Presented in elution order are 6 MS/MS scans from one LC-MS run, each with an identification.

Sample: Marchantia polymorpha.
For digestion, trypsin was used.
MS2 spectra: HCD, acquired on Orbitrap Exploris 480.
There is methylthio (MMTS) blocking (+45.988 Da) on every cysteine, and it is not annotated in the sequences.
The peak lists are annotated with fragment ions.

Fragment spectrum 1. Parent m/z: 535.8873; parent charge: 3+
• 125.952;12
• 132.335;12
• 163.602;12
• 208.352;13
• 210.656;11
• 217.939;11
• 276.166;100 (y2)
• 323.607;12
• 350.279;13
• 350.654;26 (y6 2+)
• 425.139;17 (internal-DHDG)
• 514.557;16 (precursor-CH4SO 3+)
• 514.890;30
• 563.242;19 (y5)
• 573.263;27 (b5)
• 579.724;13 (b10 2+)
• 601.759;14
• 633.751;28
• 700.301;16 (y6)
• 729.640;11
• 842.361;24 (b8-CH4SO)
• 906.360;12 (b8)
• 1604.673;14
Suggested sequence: RGTEEAM(+15.99)DHDGDTR
ID confidence: probable, 90%
Molecular formula: C60H96N22O28S
Calculated mass: 1604.6485 Da
Explained intensity: 58%

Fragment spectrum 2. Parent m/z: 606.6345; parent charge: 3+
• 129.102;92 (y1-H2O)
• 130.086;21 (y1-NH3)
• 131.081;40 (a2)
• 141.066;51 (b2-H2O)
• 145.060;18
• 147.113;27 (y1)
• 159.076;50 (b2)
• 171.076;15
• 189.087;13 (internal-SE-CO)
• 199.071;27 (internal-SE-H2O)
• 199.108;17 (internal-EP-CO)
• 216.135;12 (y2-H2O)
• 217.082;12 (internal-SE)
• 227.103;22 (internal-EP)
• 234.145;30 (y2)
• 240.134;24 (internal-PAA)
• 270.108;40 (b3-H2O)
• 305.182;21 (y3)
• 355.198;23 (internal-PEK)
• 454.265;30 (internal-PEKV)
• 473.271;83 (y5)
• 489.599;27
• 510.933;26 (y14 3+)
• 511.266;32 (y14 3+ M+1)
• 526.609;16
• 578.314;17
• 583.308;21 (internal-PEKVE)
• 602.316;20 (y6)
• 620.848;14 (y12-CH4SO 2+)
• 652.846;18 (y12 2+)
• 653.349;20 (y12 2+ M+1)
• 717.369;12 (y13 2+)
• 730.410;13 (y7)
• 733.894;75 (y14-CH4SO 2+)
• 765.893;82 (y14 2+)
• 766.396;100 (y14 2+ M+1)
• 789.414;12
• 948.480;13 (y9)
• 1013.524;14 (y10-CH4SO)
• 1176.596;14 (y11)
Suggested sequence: ASEPEKVEAM(+15.99)KEPAASK
ID confidence: confident, 99%
Molecular formula: C76H128N20O29S
Calculated mass: 1816.8877 Da
Explained intensity: 91%
Protein: RCK N-terminal domain-containing protein (MARPO_0055s0072, A0A2R6WVD4)

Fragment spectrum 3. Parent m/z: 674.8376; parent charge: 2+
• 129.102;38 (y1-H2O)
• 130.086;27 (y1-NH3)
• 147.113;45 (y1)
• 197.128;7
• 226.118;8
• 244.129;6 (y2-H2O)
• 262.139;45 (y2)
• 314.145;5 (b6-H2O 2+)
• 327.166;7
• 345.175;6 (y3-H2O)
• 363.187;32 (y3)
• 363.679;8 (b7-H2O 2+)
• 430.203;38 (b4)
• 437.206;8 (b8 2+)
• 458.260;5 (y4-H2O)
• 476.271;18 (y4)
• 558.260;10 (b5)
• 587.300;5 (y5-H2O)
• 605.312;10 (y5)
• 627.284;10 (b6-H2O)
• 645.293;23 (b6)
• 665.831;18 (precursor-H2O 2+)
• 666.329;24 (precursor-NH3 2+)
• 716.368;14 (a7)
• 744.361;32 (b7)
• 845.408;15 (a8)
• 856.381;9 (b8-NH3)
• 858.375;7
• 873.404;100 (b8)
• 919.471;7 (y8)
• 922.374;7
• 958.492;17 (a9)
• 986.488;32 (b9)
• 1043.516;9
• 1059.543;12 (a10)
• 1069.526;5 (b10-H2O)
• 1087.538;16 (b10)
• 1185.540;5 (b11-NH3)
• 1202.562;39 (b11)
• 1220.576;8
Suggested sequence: RASDQSVELTDK
ID confidence: confident, 99%
Molecular formula: C54H93N17O23
Calculated mass: 1347.6630 Da
Explained intensity: 93%
Protein: Mitochondrial Rho GTPase (AXG93_4530s1130, A0A176VVL6)

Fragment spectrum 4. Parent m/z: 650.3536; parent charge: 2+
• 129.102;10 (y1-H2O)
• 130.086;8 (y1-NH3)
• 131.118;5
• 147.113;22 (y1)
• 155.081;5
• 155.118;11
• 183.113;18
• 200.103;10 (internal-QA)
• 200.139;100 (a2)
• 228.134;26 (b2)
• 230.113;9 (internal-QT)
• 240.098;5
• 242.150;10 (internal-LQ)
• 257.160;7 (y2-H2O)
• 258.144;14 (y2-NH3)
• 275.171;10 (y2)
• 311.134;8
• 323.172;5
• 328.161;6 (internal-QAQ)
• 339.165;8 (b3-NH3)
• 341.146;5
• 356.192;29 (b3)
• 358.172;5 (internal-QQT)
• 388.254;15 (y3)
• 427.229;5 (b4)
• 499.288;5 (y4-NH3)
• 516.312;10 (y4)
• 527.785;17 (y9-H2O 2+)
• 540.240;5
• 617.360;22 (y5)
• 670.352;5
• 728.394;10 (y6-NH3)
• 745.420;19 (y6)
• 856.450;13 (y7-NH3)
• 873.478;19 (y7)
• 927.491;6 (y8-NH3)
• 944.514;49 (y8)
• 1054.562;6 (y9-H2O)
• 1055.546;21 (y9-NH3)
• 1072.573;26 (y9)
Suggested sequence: NLQAQQTQLQK
ID confidence: confident, 99%
Molecular formula: C54H94N18O19
Calculated mass: 1298.6943 Da
Explained intensity: 88%
Protein: Rho-GAP domain-containing protein (AXG93_4510s1030, A0A176WE20)

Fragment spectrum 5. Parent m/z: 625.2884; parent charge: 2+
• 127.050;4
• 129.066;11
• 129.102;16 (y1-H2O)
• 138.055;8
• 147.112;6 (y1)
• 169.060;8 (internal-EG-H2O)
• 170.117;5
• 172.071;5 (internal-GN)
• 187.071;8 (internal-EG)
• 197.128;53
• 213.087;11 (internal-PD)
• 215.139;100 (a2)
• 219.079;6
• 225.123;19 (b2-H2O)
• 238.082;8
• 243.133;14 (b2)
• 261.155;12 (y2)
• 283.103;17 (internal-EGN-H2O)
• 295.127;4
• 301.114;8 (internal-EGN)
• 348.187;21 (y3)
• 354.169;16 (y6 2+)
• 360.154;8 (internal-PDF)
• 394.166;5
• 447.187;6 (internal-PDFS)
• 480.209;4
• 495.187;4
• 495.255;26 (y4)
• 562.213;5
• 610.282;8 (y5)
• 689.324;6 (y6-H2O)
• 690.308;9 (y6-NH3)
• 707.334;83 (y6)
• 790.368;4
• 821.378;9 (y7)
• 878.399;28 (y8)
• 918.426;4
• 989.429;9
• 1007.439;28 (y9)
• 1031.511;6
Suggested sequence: EIEGNPDFSNK
ID confidence: confident, 99%
Molecular formula: C53H80N14O21
Calculated mass: 1248.5622 Da
Explained intensity: 77%
Protein: CCR4-NOT transcription complex subunit 1-like (AXG93_4421s1330, A0A176WFJ4)

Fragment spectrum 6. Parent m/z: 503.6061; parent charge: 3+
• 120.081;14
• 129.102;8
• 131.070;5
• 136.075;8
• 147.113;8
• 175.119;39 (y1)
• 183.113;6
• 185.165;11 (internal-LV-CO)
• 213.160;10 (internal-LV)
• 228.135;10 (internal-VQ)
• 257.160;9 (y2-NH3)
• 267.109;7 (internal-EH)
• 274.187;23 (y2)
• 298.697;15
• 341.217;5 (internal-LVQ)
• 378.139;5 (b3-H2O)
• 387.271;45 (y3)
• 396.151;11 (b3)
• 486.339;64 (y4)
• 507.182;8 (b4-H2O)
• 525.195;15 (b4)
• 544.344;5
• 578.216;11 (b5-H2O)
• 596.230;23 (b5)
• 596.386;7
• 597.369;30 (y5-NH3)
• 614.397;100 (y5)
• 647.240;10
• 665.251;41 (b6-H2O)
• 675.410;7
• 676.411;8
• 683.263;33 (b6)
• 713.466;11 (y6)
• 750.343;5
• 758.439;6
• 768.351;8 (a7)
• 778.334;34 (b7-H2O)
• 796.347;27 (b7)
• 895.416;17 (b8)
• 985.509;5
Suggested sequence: EEHEASLVQVLVR
ID confidence: confident, 99%
Molecular formula: C65H109N19O22
Calculated mass: 1507.7995 Da
Explained intensity: 84%